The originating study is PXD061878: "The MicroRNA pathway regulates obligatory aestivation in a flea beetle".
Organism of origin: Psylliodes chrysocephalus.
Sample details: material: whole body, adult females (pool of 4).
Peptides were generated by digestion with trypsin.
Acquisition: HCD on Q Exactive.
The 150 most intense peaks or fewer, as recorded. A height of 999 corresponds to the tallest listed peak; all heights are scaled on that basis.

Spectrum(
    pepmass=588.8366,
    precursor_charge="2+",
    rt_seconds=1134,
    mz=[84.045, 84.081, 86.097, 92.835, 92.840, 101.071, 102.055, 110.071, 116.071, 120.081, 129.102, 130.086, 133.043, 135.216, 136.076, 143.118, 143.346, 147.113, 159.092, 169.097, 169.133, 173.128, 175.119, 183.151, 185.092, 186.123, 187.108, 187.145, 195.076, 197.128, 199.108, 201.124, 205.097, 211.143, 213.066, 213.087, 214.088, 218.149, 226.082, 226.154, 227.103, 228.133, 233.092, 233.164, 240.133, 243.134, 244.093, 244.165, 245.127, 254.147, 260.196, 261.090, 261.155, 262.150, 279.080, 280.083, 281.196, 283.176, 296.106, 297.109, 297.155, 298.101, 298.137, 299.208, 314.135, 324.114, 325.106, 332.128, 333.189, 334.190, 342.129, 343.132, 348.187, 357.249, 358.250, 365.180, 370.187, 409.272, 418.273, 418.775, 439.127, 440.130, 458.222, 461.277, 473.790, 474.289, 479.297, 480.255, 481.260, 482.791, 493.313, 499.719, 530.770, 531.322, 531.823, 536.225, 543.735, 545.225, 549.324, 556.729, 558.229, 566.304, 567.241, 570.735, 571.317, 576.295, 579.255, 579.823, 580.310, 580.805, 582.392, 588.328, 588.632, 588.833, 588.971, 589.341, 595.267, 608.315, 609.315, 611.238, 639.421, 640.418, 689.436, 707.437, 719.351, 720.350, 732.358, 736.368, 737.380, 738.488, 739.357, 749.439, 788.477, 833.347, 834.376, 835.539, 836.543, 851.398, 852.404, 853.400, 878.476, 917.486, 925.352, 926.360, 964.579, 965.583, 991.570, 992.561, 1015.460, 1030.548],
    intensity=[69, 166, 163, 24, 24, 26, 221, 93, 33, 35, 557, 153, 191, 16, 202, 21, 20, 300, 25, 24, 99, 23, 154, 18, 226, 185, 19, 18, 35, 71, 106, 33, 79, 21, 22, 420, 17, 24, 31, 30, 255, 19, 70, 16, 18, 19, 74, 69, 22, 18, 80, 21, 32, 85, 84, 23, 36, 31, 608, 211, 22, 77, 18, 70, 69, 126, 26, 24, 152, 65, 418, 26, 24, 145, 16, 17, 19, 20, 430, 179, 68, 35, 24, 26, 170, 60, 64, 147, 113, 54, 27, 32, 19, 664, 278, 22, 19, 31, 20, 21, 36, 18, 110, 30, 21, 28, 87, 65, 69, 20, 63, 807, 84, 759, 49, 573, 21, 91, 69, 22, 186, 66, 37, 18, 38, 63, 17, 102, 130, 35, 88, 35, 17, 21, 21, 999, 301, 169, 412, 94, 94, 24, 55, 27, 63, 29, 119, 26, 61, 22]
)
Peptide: DPEPVGPKPLK (secure, 99%)
Modified residues: none
Theoretical neutral mass: 1175.6550 Da
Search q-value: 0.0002
Protein's organism: Psylliodes chrysocephalus
What each peak is: 147.113: y1 | 260.196: y2 | 357.249: y3 | 582.392: y5 | 639.421: y6 | 738.488: y7 | 835.539: y8 | 418.273: y8^2 | 964.579: y9 | 482.791: y9^2 | 531.322: y10^2 | 213.087: b2 | 342.129: b3 | 595.267: b6 | 917.486: b9 | 1030.548: b10 | 129.102: y1-18 | 130.086: y1-17 | 473.790: y9-18^2 | 195.076: b2-18 | 324.114: b3-18 | 185.092: a2 | 314.135: a3 | 579.823: parent-18^2 | 588.833: parent^2 | 169.133: int. PV-28 | 183.151: int. PL-28 | 197.128: int. PV | 199.108: int. PE-28 | 211.143: int. PL | 226.154: int. PK | 227.103: int. PE | 254.147: int. PVG | 283.176: int. GPK | 479.297: int. PVGPK | 84.045: E-18 immonium | 84.081: K-17 immonium | 86.097: L/I immonium | 102.055: E immonium | 214.088: b2 isotope | 343.132: b3 isotope | 358.250: y3 isotope | 418.775: y8^2 isotope | 474.289: y9-18^2 isotope | 531.823: y10^2 isotope | 640.418: y6 isotope | 836.543: y8 isotope | 965.583: y9 isotope